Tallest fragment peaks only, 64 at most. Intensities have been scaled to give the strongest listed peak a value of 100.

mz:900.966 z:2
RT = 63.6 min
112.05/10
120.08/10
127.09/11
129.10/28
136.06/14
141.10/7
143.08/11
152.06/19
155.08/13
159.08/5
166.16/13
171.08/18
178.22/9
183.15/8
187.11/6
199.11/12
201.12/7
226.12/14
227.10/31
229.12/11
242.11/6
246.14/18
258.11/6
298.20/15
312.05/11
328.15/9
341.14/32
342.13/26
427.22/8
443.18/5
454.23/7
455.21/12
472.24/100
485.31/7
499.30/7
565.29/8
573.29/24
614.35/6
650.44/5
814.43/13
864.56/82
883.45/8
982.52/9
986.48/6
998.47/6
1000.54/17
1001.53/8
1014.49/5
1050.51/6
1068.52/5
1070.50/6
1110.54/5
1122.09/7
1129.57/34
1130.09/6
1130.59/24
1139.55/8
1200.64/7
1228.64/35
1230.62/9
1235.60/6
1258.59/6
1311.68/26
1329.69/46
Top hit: KIVSGEAESVEVTPENL [0.99]
Intensity explained: 46%
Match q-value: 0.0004
From protein: Lon protease homolog, mitochondrial (LONP1, P36776)
Taxon: Homo sapiens
Residues the ladder does not order: K1-G5, A7-E8, S9-V10, P14-E15, N16-L17
Fragment annotation:
112.05/10 ?
120.08/10 ?
127.09/11 ?
129.10/28 ?
136.06/14 ?
141.10/7 ?
143.08/11 ?
152.06/19 ?
155.08/13 ?
159.08/5 ?
166.16/13 ?
171.08/18 ?
178.22/9 ?
183.15/8 ?
187.11/6 ?
199.11/12 ?
201.12/7 ?
226.12/14 ?
227.10/31 ?
229.12/11 y2-NH3
242.11/6 ?
246.14/18 y2
258.11/6 internal GEA
298.20/15 ?
312.05/11 ?
328.15/9 internal TPE
341.14/32 internal PEN
342.13/26 ?
427.22/8 internal EVTP
443.18/5 ?
454.23/7 y4-H2O
455.21/12 y4-NH3
472.24/100 y4
485.31/7 b5
499.30/7 ?
565.29/8 b11 2+
573.29/24 y5
614.35/6 b6
650.44/5 ?
814.43/13 b8
864.56/82 ?
883.45/8 b9-H2O
982.52/9 b10-H2O
986.48/6 ?
998.47/6 ?
1000.54/17 b10
1001.53/8 ?
1014.49/5 ?
1050.51/6 ?
1068.52/5 ?
1070.50/6 ?
1110.54/5 ?
1122.09/7 ?
1129.57/34 b11
1130.09/6 ?
1130.59/24 ?
1139.55/8 ?
1200.64/7 a12
1228.64/35 b12
1230.62/9 ?
1235.60/6 ?
1258.59/6 ?
1311.68/26 b13-H2O
1329.69/46 b13

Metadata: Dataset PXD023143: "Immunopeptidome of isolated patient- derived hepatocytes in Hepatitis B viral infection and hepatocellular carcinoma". The biological material was derived from Homo sapiens. Sample conditions: extract: HLA-I bound peptides (immunoprecipitation). No enzymatic digestion preceded the measurement of these peptides. Peptides were fragmented with HCD and the spectra were recorded on Orbitrap Fusion Lumos.